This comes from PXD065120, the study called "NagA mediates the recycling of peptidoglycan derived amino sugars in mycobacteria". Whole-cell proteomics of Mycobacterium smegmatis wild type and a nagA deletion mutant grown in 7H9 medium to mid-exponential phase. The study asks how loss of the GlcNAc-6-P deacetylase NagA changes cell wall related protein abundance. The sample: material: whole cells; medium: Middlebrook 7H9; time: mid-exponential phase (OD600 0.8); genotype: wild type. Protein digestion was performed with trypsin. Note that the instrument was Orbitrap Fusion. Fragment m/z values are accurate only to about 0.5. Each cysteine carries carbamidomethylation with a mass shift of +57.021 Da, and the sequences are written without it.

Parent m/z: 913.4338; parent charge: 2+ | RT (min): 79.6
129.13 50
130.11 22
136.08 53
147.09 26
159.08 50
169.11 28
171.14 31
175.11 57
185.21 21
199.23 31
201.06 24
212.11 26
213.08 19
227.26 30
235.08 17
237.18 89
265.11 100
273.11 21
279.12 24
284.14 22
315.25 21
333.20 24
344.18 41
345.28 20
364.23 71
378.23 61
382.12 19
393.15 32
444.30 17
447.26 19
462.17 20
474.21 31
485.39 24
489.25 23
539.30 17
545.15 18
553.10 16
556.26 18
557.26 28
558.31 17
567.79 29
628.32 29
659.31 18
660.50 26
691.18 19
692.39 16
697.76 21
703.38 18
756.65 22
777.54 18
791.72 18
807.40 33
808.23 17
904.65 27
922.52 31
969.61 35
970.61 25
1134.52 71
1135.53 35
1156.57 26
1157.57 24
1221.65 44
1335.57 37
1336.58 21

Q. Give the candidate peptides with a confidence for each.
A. TYLLNSPDDFADEAVR, 99%

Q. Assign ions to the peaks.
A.
175.11	y1
474.21	y4
807.40	y7
922.52	y8
462.17	y8^2
1134.52	y10
567.79	y10^2
1221.65	y11
1335.57	y12
265.11	b2
378.23	b3
692.39	b6
237.18	a2
904.65	p-18^2
136.08	imm. Y
808.23	y7 isotope
1135.53	y10 isotope
1336.58	y12 isotope

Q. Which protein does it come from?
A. L-erythrulose 1-kinase (lerK, A0R758), residues 2 to 17.

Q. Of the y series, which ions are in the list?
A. y1, y4, y7, y8, y10, y11 and y12.

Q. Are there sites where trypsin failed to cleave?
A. Missed cleavages: none.

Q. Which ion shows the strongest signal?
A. The ion b2 gives the peak at m/z 265.11; it corresponds to the first 2 residues (TY), charge 1+.